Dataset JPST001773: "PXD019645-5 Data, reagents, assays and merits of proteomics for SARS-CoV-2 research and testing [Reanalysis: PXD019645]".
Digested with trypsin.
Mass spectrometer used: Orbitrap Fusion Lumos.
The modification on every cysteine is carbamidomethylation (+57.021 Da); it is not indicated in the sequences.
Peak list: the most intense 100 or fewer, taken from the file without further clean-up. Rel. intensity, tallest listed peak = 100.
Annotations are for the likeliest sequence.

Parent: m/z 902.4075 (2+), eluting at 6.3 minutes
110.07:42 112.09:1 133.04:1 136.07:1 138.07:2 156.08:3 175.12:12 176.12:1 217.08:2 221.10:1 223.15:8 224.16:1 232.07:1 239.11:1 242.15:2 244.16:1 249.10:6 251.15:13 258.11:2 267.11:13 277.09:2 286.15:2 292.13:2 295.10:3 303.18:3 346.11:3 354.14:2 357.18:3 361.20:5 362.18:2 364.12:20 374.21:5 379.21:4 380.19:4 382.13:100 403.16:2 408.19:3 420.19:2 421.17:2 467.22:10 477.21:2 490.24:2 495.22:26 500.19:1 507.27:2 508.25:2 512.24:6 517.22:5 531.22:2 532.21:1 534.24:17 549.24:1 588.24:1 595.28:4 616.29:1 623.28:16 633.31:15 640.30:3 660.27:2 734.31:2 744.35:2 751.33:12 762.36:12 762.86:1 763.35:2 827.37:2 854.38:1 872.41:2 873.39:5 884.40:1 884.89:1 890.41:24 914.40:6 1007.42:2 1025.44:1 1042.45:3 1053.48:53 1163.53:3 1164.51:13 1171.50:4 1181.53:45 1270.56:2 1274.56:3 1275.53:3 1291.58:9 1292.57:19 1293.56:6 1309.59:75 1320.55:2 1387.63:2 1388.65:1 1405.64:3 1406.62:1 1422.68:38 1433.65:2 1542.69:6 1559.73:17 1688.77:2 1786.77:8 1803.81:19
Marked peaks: y1 175.12, y2 303.18, y3 374.21, y4 534.24, y5 633.31, y6 762.36, y7 890.41, y8 1053.48, y9 1181.53, y10 1309.59, y11 1422.68, y12 1559.73, y13 1688.77, b3 382.13, b4 495.22, b5 623.28, b6 751.33, b7 914.40, b8 1042.45, b9 1171.50, b10 1270.56, y2-NH3 286.15, y4-NH3 517.22, y5-NH3 616.29, y6-H2O 744.35, y7-H2O 872.41, y7-NH3 873.39, y9-H2O 1163.53, y9-NH3 1164.51, y10-H2O 1291.58, y10-NH3 1292.57, y11-NH3 1405.64, y12-NH3 1542.69, b3-H2O 364.12, b4-H2O 477.21, b6-NH3 734.31, b8-NH3 1025.44, a2 217.08, a3 354.14, a4 467.22, a5 595.28, p 1803.81, internal HL-CO 223.15, internal CA 232.07, internal EH-CO 239.11, internal LQ 242.15, internal EH-H2O 249.10, internal HL 251.15, internal QE 258.11, internal EH 267.11, internal QY 292.13, internal EHL-H2O 362.18, internal HLQ 379.21, internal EHL 380.19, internal YQE-H2O 403.16, internal QQY 420.19, internal YQE 421.17, internal HLQQ 507.27, internal EHLQ 508.25, imm. H 110.07, imm. R-NH3 112.09, imm. C(cam) 133.04, imm. Y 136.07, y1 13C 176.12, internal HL-CO 13C 224.16
Rank 1: DEHLQQYQEVCAQR (confidence 99%)
PTMs: only the fixed ones; Calculated monoisotopic mass: 1802.8006 Da; Precursor error: -0.1 ppm; Intensity explained: 90%; Backbone bonds with an ion: 13 of 13; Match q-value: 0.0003; Neutral mass: 1802.800 Da; Order not shown by the fragments: none